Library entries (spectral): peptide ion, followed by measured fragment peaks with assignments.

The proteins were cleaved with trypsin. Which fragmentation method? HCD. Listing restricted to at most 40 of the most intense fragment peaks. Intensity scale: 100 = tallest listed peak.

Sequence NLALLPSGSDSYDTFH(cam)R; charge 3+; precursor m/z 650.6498
147.112 6
155.117 11
157.097 6 int PS-CO
157.133 6 int LA-CO
175.119 15 y1
183.112 13
185.092 9 int PS
185.128 18 int LA
199.180 17 int LL-CO
200.139 69 a2
211.107 10 b2-NH3
227.175 10 int LL
228.134 70 b2
240.134 6
251.103 26 int SY
279.096 9 int YD
299.170 63 b3
359.028 6
369.199 12 y2
412.253 18 b4
444.172 10 int PSGSD
617.314 26 y4
621.262 14 y10(2+)
664.781 12 y11(2+)
665.284 15 y11(2+) iso1
704.302 10 y12-H2O(2+)
713.304 100 y12(2+)
732.344 18 y5
769.843 23 y13(2+)
786.350 6
895.402 10 y6
962.443 10
982.440 28 y7
1075.542 11
1097.455 13 y8
1184.501 6 y9
1241.528 17 y10
1242.513 14
1328.548 35 y11
1425.598 32 y12
Assignment confidence: 90%

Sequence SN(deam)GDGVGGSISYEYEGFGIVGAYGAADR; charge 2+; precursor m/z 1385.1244
175.119 29 y1
290.146 8 y2
361.184 10 y3
375.114 7 b4
414.124 10 b5-H2O
432.137 7 b5
489.240 39 y5
503.212 31 a6
513.194 12 b6-H2O
531.204 7 b6
570.221 7 b7-H2O
652.305 27 y6
696.253 11
714.270 10 b9-H2O
723.345 12 y7
780.365 98 y8
809.347 11
827.355 9 b10-H2O
879.434 58 y9
932.398 8 b11
992.530 17 y10
1049.539 58 y11
1196.609 11 y12
1253.624 67 y13
1382.678 33 y14
1545.740 33 y15
1546.743 49 y15 iso1
1547.726 11
1674.776 34 y16
1675.776 53 y16 iso1
1676.757 12
1837.824 35 y17
1924.869 60 y18
1925.858 100 y18 iso1
2037.958 11 y19
2038.970 19 y19 iso1
2124.954 11
2183.020 11
2238.990 21
2240.034 52
Assignment confidence: 95%

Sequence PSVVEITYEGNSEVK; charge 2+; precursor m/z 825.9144
145.097 6
147.112 7 y1
157.097 10 a2
167.082 41 b2-H2O
173.092 7
185.092 59 b2
229.117 8 int VE
238.154 7
246.181 9 y2
266.150 74 b3-H2O
284.160 97 b3
355.233 23 a4
357.213 6 y3-H2O
383.227 29 b4
395.190 7
484.280 9
494.268 8
512.269 48 b5
576.302 9 y5
602.328 6
625.353 9 b6
633.318 48 y6
762.364 43 y7
870.379 22
925.424 45 y8
985.403 9
994.931 6
1026.469 100 y9
1028.489 6
1084.478 10
1139.551 67 y10
1199.503 9
1200.490 15
1239.588 6
1250.595 8 y11-H2O
1268.600 75 y11
1367.674 52 y12
1467.748 8
1514.703 7
1554.772 19
Assignment confidence: 99%